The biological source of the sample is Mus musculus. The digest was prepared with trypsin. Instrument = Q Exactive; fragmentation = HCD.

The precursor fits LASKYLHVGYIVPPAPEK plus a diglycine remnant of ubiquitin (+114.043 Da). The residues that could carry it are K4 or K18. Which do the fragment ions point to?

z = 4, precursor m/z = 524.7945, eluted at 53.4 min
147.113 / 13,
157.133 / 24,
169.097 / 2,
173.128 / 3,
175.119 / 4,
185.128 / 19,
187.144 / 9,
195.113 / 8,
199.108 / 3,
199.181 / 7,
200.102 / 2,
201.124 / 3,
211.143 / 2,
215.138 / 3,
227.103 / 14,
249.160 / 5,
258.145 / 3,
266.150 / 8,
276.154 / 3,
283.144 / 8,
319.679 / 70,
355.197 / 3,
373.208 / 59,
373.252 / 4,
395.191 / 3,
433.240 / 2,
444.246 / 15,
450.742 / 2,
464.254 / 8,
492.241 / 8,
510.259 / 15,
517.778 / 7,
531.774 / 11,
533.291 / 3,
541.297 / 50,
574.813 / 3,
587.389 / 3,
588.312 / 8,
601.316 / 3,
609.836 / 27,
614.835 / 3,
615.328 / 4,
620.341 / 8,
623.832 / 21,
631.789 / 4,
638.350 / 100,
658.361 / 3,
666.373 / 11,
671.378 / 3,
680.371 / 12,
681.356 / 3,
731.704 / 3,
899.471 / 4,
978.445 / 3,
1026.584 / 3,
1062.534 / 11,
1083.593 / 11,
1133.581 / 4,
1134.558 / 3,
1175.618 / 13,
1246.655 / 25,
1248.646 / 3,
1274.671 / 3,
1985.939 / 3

Supporting ion data: y6++ at 319.679, y3 at 373.208 and y6 at 638.350. Fit: K4, not K18. The site of modification is K4; the peptide is LASK(gg)YLHVGYIVPPAPEK.

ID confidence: near certain
Explained peaks:
y1	147.113
a2	157.133
internal PA	169.097
b2	185.128
internal PP	195.113
internal PE-CO	199.108
internal PE	227.103
y2-H2O	258.145
internal PPA	266.150
y2	276.154
y6++	319.679
y3-H2O	355.197
y3	373.208
internal PAPE	395.191
y4	444.246
b7++	464.254
internal PPAPE	492.241
b9-H2O++	533.291
y5	541.297
y6-H2O	620.341
b10++	623.832
y6	638.350
b11++	680.371
b9	1083.593
b10	1246.655